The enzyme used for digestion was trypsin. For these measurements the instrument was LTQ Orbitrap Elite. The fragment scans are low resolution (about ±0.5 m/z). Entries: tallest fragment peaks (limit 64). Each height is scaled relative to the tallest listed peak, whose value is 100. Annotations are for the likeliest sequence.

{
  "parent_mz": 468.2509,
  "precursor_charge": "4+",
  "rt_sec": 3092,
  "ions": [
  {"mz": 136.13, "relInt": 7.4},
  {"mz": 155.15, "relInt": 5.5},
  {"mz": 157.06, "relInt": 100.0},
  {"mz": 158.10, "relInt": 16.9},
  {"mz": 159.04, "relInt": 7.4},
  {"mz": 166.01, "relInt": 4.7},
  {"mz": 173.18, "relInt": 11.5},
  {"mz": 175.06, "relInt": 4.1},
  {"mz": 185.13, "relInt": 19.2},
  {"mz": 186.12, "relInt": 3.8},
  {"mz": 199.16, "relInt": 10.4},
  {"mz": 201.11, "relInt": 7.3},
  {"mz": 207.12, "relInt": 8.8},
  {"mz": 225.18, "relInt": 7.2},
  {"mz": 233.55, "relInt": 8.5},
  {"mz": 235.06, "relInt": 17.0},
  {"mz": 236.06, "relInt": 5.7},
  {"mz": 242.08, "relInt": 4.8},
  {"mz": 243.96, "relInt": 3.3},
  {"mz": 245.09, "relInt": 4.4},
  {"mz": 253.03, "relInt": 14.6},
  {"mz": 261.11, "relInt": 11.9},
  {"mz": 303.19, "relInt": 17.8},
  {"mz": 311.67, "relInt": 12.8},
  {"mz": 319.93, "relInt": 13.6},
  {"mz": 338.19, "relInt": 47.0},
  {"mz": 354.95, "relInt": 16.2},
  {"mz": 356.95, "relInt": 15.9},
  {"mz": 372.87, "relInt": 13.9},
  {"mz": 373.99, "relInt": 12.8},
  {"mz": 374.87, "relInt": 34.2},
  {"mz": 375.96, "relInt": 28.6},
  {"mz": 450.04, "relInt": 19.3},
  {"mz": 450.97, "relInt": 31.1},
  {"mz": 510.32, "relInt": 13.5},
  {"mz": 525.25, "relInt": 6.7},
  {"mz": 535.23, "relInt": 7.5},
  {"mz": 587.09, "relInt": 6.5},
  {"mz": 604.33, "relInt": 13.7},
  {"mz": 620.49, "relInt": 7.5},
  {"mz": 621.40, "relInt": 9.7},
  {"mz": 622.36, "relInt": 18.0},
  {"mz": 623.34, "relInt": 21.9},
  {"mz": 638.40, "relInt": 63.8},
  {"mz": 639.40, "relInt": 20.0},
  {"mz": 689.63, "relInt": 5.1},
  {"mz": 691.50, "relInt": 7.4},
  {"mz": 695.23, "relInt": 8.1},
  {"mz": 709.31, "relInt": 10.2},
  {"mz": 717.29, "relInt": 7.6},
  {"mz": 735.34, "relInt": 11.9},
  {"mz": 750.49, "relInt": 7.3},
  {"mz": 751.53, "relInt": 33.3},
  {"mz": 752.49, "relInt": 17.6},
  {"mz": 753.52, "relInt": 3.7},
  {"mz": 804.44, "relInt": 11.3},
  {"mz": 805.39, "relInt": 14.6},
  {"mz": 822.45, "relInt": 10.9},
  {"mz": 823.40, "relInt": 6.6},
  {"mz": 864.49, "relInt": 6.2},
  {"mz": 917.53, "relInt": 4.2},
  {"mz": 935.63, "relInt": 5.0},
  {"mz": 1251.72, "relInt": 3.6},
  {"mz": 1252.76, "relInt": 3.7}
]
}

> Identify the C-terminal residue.
That is lysine (K).

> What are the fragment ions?
303.19 = y2, 233.55 = y3 2+, 638.40 = y5, 319.93 = y5 2+, 751.53 = y6, 864.49 = y7, 1251.72 = y11, 695.23 = y12 2+, 185.13 = b2, 805.39 = b8, 157.06 = a2, 136.13 = immonium Y, 639.40 = y5 isotope, 752.49 = y6 isotope

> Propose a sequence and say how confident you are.
AIISPHDANSLIGDYRK, confident, 99%

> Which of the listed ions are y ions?
y2, y3, y5, y6, y7, y11 and y12.